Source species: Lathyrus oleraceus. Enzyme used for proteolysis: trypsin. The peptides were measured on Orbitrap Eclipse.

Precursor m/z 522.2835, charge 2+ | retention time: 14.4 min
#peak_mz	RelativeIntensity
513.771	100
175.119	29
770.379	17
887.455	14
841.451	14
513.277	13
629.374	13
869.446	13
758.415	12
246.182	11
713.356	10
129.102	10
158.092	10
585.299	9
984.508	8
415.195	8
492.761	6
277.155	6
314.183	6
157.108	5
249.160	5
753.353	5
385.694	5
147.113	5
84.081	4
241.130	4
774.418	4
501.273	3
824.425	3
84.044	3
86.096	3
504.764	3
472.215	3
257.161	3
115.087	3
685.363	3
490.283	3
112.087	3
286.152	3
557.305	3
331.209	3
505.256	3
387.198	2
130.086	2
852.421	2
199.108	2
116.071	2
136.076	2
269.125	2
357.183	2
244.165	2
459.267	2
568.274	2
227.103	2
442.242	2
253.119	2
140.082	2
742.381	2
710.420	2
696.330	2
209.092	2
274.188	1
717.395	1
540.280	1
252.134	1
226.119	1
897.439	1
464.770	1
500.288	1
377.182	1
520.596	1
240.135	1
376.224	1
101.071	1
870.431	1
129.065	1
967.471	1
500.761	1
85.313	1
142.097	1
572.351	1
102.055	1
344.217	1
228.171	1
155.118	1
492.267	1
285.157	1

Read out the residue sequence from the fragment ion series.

With a charge of 2+, the precursor at m/z 522.2835 amounts to 1042.552 Da as a neutral molecule.

y series (read from the C-terminus; start 19.018, water plus a proton):
y1 175.119: +156.101 = R
y2 274.188: +99.069 = V
y3 331.209: +57.021 = G
y4 459.267: +128.058 = Q
y5 572.351: +113.084 = L/I
y6 629.374: +57.023 = G
y7 758.415: +129.041 = E
y8 887.455: +129.040 = E
Mass difference, last y ion to MH+: 156.10 = R

b series, read from the N-terminus, beginning at a proton (1.007):
b2 286.152: +285.145 = possibly E + R, or V + W
b3 415.195: +129.043 = E
b4 472.215: +57.020 = G
b5 585.299: +113.084 = L/I
b6 713.356: +128.057 = Q
b7 770.379: +57.023 = G
b8 869.446: +99.067 = V
Step from the last b ion to MH+ less water: 156.10 = R

Sequence matched: REEGLQGVR (theoretical mass 1042.552 Da). Telling L from I takes more than these masses.

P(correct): 0.99
Peak identities:
y(1)	175.119
y(2)	274.188
y(3)	331.209
y(4)	459.267
y(5)	572.351
y(6)	629.374
y(7)	758.415
y(8)	887.455
b(2)	286.152
b(3)	415.195
b(4)	472.215
b(5)	585.299
b(6)	713.356
b(6)^2+	357.183
b(7)	770.379
b(7)^2+	385.694
b(8)	869.446
y(1)-H2O	157.108
y(1)-NH3	158.092
y(2)-NH3	257.161
y(3)-NH3	314.183
y(4)-NH3	442.242
y(8)-NH3	870.431
b(2)-NH3	269.125
b(5)-NH3	568.274
b(6)-NH3	696.330
b(7)-NH3	753.353
b(7)-NH3^2+	377.182
b(8)-NH3	852.421
a(3)	387.198
a(5)	557.305
a(6)	685.363
a(7)	742.381
a(8)	841.451
prec-H2O^2+	513.277
prec-NH3^2+	513.771
int. QGV	285.157
immonium E-H2O	84.044
immonium L/I	86.096
immonium Q	101.071
immonium E	102.055
immonium R-NH3	112.087